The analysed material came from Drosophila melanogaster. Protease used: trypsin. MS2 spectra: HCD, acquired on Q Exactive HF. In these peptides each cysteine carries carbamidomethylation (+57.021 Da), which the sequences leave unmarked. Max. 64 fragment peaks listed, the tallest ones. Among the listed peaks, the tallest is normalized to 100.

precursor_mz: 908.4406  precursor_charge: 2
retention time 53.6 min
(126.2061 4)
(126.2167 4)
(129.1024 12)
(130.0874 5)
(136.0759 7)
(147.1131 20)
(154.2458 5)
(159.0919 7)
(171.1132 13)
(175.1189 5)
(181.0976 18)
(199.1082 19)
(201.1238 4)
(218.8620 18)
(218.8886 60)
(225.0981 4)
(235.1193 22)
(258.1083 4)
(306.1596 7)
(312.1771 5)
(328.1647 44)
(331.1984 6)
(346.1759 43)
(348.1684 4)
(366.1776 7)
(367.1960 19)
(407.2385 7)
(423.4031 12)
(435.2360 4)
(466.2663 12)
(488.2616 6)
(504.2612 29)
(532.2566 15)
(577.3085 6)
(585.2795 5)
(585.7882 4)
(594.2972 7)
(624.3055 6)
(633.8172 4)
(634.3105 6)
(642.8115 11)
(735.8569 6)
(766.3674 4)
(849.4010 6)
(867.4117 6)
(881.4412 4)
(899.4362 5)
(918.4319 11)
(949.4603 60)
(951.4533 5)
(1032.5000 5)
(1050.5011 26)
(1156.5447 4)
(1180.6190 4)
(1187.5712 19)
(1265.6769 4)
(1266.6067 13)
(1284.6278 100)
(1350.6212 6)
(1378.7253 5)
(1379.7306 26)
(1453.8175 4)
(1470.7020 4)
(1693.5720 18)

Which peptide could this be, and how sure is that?
1. PTFWPHTPEEQVGYK (prob. 99%)

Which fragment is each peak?
129.1024 y(1)-H2O, 130.0874 y(1)-NH3, 136.0759 immonium Y, 147.1131 y(1), 159.0919 immonium W, 171.1132 a(2), 181.0976 b(2)-H2O, 199.1082 b(2), 235.1193 internal PH, 258.1083 internal EQ, 328.1647 b(3)-H2O, 346.1759 b(3), 367.1960 y(3), 466.2663 y(4), 504.2612 a(4), 532.2566 b(4), 577.3085 y(5)-NH3, 585.2795 y(10)-H2O^2+, 594.2972 y(10)^2+, 633.8172 y(11)-H2O^2+, 634.3105 y(11)-NH3^2+, 642.8115 y(11)^2+, 735.8569 y(12)^2+, 766.3674 b(6), 849.4010 b(7)-H2O, 867.4117 b(7), 899.4362 precursor-H2O^2+, 949.4603 y(8), 1032.5000 y(9)-H2O, 1050.5011 y(9), 1187.5712 y(10), 1266.6067 y(11)-H2O, 1284.6278 y(11), 1350.6212 b(11), 1470.7020 y(12)

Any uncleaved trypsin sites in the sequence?
Zero.

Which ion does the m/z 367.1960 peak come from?
That's y(3) at m/z 367.1960, in other words the last 3 residues (GYK), charge 1+.

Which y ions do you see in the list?
y1, y3, y4, y8, y9, y10, y11 and y12.

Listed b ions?
b2, b3, b4, b6, b7 and b11.